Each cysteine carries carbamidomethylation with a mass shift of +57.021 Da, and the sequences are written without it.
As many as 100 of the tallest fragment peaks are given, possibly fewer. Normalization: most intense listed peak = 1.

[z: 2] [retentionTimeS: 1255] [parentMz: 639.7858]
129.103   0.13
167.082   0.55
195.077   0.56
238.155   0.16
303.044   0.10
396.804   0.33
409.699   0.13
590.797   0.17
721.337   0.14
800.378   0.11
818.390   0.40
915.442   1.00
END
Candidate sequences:
#1 VS[Phospho]PPPPSDTSSK | 90%
Modifications: phosphorylation on S2
Chemical formula: C51H84N13O23P
Theoretical neutral mass: 1277.5541 Da
Matched intensity: 55%
Bond coverage: 3 of 11
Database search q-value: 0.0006
Species: Homo sapiens
Measured neutral mass: 1277.557 Da
Fragment ions:
ion	m/z
y_1-H2O	129.103
y_8++	409.699
p-H3PO4++	590.797
y_7	721.337
y_8-H2O	800.378
y_8	818.390
y_9	915.442

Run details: The sample comes from Homo sapiens. HA-RelA U2OS lysates; anti-HA magnetic bead IP, RapiGest elution, trypsin digestion, TiO2 phosphopeptide enrichment; nanoLC C18 80 min gradient on Q Exactive HF, DDA top 10. Sample conditions: strain: U2OS; material: cells; genotype: stable HA-RelA expression; treatment: etoposide; dose: 50 µM; time: 30 min; medium: DMEM with 10% FBS; extract: anti-HA RelA immunoprecipitation, TiO2 phosphopeptide enrichment. Protease used: trypsin. Mass spectrometer Q Exactive HF, fragmentation HCD.